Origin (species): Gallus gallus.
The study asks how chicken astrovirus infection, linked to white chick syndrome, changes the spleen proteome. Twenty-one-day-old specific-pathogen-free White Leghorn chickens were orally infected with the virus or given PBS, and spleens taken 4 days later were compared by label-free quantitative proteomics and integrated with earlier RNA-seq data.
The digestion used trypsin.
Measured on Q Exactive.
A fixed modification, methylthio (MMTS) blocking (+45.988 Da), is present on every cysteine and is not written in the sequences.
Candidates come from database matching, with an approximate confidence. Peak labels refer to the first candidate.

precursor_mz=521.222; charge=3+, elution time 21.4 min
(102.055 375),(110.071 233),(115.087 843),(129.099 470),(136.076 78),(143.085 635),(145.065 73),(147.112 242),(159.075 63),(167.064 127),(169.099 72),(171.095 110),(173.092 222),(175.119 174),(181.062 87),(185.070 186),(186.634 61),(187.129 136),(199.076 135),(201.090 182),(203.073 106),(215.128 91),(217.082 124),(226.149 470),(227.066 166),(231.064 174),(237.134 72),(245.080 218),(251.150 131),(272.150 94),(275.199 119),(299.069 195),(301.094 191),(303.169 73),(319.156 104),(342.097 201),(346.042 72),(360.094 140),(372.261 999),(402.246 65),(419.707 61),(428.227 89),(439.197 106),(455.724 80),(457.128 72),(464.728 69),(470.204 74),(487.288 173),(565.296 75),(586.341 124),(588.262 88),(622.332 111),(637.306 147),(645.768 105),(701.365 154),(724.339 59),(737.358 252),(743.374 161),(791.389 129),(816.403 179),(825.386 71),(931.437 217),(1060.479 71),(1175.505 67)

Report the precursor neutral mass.
Multiplying (m/z − 1.00728) by 3 gives a neutral mass of 1560.644 Da.

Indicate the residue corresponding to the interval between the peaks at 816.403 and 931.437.
The residue mass of aspartate (D) is 115.027, which matches the gap of 115.034.

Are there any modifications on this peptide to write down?
No modification to report.

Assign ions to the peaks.
- 147.112: y1 +K
- 372.261: y3 +PK
- 186.634: y3++
- 487.288: y4 +D
- 816.403: y7 +DDV
- 931.437: y8 +D
- 1060.479: y9 +E
- 1175.505: y10 +D
- 588.262: y10++
- 645.768: y11++ +D
- 115.087: a2
- 102.055: imm(E)

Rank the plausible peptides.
{"AAEDDEDDDVDPKK": "99%"}